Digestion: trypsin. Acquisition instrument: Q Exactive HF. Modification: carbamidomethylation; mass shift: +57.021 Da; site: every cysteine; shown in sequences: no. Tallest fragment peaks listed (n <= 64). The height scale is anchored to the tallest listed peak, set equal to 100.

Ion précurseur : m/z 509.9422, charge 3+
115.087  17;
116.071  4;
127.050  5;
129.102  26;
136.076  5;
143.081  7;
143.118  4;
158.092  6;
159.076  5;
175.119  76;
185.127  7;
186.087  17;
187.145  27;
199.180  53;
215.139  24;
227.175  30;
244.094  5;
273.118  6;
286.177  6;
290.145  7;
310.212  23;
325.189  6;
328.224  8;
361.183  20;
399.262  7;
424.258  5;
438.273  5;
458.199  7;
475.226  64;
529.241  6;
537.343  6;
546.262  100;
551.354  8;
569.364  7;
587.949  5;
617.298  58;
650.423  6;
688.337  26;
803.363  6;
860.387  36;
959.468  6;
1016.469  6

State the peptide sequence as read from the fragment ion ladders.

The precursor m/z of 509.9422 at charge 3+ translates to a neutral mass of 1526.805 Da.

Starting from water plus a proton (19.018), the y series reads from the C-terminus:
y1 175.119: +156.101 = R
y2 290.145: +115.026 = D
y3 361.183: +71.038 = A
y4 475.226: +114.043 = N
y5 546.262: +71.036 = A
y6 617.298: +71.036 = A
y7 688.337: +71.039 = A
y8 803.363: +115.026 = D
y9 860.387: +57.024 = G
y(n) 1016.469: +156.082 = possibly R, or G + V (order not shown)
What is left from the last y ion to MH+: 511.34 = a gap of unknown composition

b series, read from the N-terminus, starting from a proton (1.007):
b2 227.175: +226.168 = maybe L/I + L/I
b3 328.224: +101.049 = T
b(n) 569.364: +241.140 = possibly L/I + Q (order not shown)

Across the two ladders, b 328.224 to the complement of y 1016.469: 184.13 = possibly A + L/I (order not shown)
Across the two ladders, b 569.364 to the complement of y 1016.469: 57.01 = G
Across the two ladders, b 569.364 to the complement of y 860.387: 99.07 = V

Reading, N- to C-terminus: {226.168}T{184.13}GVGDAAANADR (unresolved stretches are given as masses).

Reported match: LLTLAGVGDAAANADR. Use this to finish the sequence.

Gap 226.168 -> LL (226.168)
Gap 184.13 -> LA (184.121)
Its calculated mass is 1526.805 Da, and the precursor gives 1526.805.

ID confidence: secure
Peak identities: 175.119 is y1, 290.145 is y2, 361.183 is y3, 475.226 is y4, 546.262 is y5, 617.298 is y6, 688.337 is y7, 803.363 is y8, 860.387 is y9, 1016.469 is y11, 227.175 is b2, 328.224 is b3, 569.364 is b6, 158.092 is y1-17, 273.118 is y2-17, 458.199 is y4-17, 529.241 is y5-17, 310.212 is b3-18, 551.354 is b6-18, 650.423 is b7-18, 199.180 is a2, 115.087 is int AA-28, 143.081 is int AA, 185.127 is int LA, 186.087 is int AN, 187.145 is int LT-28, 215.139 is int LT, 244.094 is int GDA, 286.177 is int TLA, 399.262 is int LTLA